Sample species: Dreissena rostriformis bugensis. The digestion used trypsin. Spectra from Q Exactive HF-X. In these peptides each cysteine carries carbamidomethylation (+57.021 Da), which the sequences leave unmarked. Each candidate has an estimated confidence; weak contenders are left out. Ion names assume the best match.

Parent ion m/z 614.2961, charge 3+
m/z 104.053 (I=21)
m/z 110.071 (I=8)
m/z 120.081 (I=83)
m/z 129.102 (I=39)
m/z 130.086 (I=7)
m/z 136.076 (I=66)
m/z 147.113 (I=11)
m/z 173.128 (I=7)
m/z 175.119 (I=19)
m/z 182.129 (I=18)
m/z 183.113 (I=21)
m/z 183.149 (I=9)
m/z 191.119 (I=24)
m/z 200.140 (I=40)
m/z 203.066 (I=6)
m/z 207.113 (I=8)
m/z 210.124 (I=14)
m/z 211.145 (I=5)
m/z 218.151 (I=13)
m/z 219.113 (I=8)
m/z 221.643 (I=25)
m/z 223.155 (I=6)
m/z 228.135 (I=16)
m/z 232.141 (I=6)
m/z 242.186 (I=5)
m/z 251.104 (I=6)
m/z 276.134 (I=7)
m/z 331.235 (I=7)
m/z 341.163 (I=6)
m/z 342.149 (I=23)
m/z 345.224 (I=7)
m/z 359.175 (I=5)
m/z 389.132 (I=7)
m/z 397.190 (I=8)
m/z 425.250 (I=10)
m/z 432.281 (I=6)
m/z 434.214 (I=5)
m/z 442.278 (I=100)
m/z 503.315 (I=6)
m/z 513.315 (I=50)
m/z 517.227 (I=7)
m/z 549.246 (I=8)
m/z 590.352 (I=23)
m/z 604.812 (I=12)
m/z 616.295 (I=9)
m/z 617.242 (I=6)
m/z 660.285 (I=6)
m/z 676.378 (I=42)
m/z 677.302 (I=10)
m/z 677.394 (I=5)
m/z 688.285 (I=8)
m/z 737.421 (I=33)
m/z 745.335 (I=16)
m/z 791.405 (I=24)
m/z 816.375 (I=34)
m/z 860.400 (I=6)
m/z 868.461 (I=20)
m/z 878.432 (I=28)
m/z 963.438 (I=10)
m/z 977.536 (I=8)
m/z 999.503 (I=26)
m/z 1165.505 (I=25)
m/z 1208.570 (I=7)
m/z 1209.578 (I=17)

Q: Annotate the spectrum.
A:
mz,ion
442.278,y4
120.081,Imm-F
136.076,Imm-Y
513.315,y5
676.378,y6
816.375,b7
878.432,y8
1165.505,b10
221.643,y4^2
191.119,internal AF-CO
791.405,y7
104.053,Imm-M
175.119,y1
745.335,b6
425.250,y4-NH3
963.438,b8
616.295,b5
183.149,internal PL-CO
219.113,internal AF
389.132,internal PMC
345.224,y3
517.227,b4
1208.570,y11-NH3
203.066,internal SD
617.242,internal PMCVE
232.141,y2
211.145,internal PL

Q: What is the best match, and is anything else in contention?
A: KPMCVEAFSDYAPLGR
How sure: 99%

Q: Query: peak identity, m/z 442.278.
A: The ion y4 accounts for m/z 442.278: the last 4 residues (PLGR), charge 1+.

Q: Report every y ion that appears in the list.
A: y1, y2, y3, y4, y5, y6, y7 and y8.